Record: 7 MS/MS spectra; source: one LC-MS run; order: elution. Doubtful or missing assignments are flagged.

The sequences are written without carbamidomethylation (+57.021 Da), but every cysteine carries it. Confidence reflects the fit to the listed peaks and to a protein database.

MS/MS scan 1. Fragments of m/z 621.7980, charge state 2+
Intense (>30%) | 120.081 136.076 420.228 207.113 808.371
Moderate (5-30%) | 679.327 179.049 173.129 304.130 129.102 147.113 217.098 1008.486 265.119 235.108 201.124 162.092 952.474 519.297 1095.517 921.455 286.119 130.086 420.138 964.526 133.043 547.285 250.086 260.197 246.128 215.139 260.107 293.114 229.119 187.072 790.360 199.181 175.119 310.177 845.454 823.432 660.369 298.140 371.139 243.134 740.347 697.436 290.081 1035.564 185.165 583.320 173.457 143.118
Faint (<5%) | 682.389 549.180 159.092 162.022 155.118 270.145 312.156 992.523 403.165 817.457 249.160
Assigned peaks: y1 +K = 147.113, y2 +I = 260.197, y3 +C = 420.228, y4 +V = 519.297, y5 +C = 679.327, y6 +E = 808.371, y7 +L = 921.455, y8 +S = 1008.486, y9 +S = 1095.517, b2 +FS = 235.108, y1-H2O = 129.102, y1-NH3 = 130.086, y6-H2O = 790.360, b2-H2O = 217.098, b3-H2O = 304.130, a2 = 207.113, int SL-CO = 173.129, int SL = 201.124, int LE-CO = 215.139, int LE = 243.134, int CV = 260.107, int EC = 290.081, int LEC = 403.165, int CVC = 420.138, int ECVC = 549.180, imm(F) = 120.081, imm(C(cam)) = 133.043
Potential peptides:
#1 FSSLECVCIK, 0.99

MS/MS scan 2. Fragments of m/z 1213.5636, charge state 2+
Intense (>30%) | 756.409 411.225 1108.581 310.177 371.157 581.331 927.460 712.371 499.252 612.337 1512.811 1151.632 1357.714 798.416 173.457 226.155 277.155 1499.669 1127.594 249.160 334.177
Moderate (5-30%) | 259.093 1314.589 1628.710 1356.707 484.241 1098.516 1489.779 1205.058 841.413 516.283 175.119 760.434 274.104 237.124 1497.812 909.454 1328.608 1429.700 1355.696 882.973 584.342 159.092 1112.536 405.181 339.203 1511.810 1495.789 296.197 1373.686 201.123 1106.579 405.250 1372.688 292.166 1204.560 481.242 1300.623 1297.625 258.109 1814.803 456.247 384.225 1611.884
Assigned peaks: y2 +YK = 310.177, y3 +T = 411.225, y5 +GL = 581.331, y6 +M = 712.371, y7 +E = 841.413, y9 +EQ = 1098.516, y11 +TD = 1314.589, y13 +GQ = 1499.669, y14 +E = 1628.710, y15 +W = 1814.803, b2 +KP = 226.155, b4 +SA = 384.225, b5 +D = 499.252, b6 +L = 612.337, b7 +W = 798.416, b8 +E = 927.460, b10 +GQ = 1112.536, b12 +TD = 1328.608, y2-H2O = 292.166, b5-H2O = 481.242, b8-H2O = 909.454, a6 = 584.342, a12 = 1300.623, precursor-H2O++ = 1204.560, precursor-NH3++ = 1205.058, int EQ = 258.109, int SAD = 274.104, int PSAD = 371.157, int PSADL = 484.241, imm(W) = 159.092
Potential peptides:
#1 KPSADLWEGQTDEQEMGLTYK, 0.99

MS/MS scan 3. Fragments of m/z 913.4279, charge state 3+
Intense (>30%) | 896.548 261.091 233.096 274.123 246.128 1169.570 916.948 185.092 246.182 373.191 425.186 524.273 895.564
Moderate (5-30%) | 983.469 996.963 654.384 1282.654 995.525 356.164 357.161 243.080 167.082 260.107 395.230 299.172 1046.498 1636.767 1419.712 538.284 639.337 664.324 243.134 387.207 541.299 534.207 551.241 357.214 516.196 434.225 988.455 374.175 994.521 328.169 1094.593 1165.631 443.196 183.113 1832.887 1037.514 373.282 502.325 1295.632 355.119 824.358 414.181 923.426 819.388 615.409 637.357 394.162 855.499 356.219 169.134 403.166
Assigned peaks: y2 +VK = 246.182, y4 +YE = 538.284, y5 +T = 639.337, y8 +NTE = 983.469, y10 +SV = 1169.570, y11 +I = 1282.654, y12 +H = 1419.712, y14 +GC = 1636.767, y16 +PV = 1832.887, y16++ = 916.948, y17++ +C = 996.963, y18++ +V = 1046.498, b2 +EM = 261.091, b3 +I = 374.175, b4 +C = 534.207, y3-H2O = 357.214, y17-NH3++ = 988.455, b2-H2O = 243.080, b3-H2O = 356.164, b4-H2O = 516.196, a2 = 233.096, int IC-CO = 246.128, int VC = 260.107, int IC = 274.123, int GCH = 355.119, int VCP = 357.161, int CIV = 373.191, int ICI = 387.207, int ETY = 394.162, int CPVG = 414.181, int PVGCH = 551.241, int PVGCHI = 664.324
Potential peptides:
#1 EMICIVCPVGCHISVNTETYEVK, 0.99

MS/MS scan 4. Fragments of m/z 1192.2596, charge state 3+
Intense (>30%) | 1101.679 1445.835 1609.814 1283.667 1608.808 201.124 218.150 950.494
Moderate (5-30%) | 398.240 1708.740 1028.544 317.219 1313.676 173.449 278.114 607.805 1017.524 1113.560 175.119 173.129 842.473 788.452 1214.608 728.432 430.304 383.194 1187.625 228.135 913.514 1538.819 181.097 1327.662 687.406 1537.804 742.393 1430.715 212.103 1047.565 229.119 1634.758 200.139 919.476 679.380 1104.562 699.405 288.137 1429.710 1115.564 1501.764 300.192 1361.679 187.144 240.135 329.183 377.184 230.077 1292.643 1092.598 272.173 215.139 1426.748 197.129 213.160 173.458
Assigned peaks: y2 +AK = 218.150, y3 +V = 317.219, y4 +I = 430.304, y7 +GAE = 687.406, y8 +T = 788.452, y10 +ND = 1017.524, y12 +GL = 1187.625, b2 +VT = 201.124, y2-H2O = 200.139, y3-NH3 = 300.192, a2 = 173.129
Potential peptides:
#1 VTNKGTINANGEVIGM[Oxidation]VVEDNSEGLNDTGAEIVAK, 0.60
#2 anything else, 0.40

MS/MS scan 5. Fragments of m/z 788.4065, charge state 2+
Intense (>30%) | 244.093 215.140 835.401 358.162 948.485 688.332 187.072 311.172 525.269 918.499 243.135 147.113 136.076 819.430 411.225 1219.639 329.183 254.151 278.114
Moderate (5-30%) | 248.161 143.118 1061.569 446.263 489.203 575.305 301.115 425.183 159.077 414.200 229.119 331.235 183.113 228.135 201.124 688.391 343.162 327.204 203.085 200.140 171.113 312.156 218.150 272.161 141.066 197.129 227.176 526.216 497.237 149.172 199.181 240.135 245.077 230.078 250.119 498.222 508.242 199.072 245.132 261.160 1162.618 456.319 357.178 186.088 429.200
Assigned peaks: y1 +K = 147.113, y2 +T = 248.161, y3 +Y = 411.225, y4 +N = 525.269, y5 +Y = 688.332, y6 +F = 835.401, y7 +L = 948.485, y8 +L = 1061.569, y9 +T = 1162.618, y10 +G = 1219.639, b2 +AD = 187.072, b3 +G = 244.093, b4 +L = 357.178, b5 +G = 414.200, y4-NH3 = 508.242, b6-H2O = 497.237, a2 = 159.077, a4 = 329.183, int GL-CO = 143.118, int GL = 171.113, int TL-H2O = 197.129, int LL-CO = 199.181, int TL = 215.140, int LL = 227.176, int GLG = 228.135, int YN-CO = 250.119, int LGT-H2O = 254.151, int LF = 261.160, int LGT = 272.161, int YN = 278.114, int DGLG = 343.162, int FYN = 425.183, imm(Y) = 136.076
Potential peptides:
#1 ADGLGTLLFYNYTK, 0.50
#2 ADGIGTLLFYNYTK, 0.50
I/L variants: identical fragment masses.

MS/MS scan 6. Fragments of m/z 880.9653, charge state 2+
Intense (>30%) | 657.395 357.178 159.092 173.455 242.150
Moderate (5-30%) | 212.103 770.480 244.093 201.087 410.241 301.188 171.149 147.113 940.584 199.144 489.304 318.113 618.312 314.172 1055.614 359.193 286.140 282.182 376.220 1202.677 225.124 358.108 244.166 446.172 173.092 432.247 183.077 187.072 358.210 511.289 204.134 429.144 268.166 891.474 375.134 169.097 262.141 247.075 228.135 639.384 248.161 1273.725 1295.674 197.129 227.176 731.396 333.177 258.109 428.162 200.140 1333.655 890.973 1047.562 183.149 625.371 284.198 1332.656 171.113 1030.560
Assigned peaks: y1 +K = 147.113, y2 +T = 248.161, y3 +Q = 376.220, y4 +L = 489.304, y6 +PA = 657.395, y7 +L = 770.480, y9 +GL = 940.584, y10 +D = 1055.614, y11 +F = 1202.677, y12 +A = 1273.725, b2 +IQ = 242.150, b3 +D = 357.178, y3-H2O = 358.210, y3-NH3 = 359.193, y6-H2O = 639.384, b2-NH3 = 225.124, int LPA = 282.182, int GLL = 284.198, int DGL = 286.140, int DMA = 318.113, int QDM = 375.134, int PALQ = 410.241, int QDMA = 446.172, int PALQT = 511.289
Potential peptides:
#1 IQDMAFDGLLPALQTK, 0.99

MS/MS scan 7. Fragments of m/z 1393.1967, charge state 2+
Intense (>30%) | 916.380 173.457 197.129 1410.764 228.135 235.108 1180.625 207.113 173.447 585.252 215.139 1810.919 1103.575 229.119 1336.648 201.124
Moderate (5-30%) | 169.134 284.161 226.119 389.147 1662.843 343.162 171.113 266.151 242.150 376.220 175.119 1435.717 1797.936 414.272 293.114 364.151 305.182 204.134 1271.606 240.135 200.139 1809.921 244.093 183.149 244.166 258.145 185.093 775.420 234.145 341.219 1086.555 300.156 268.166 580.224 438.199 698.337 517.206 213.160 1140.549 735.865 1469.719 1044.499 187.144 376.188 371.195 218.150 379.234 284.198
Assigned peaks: y2 +AK = 218.150, y3 +S = 305.182, y4 +A = 376.220, y12 = 1336.648, y13 +V = 1435.717, y16 +GGI = 1662.843, y17 +F = 1809.921, y21++ = 1103.575, b2 +AY = 235.108, b3 +E = 364.151, b5 +TD = 580.224, y2-H2O = 200.139, y2-NH3 = 201.124, a2 = 207.113, int GGI = 228.135, int PVS-H2O = 266.151, int PVS = 284.161, int IVA = 284.198, int GIVA = 341.219, y17 isotope = 1810.919
Potential peptides:
#1 AYETDPVSIFGGIVAFNREVDEASAK, 0.90

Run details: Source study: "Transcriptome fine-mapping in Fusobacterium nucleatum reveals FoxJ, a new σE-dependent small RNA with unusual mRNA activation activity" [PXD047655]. Sample: Fusobacterium nucleatum subsp. nucleatum ATCC 23726. Experimental condition: strain: ATCC 23726; material: cells; genome: NZ_CP028109.1. Digest: trypsin. MS/MS on Orbitrap Fusion, fragmentation by HCD.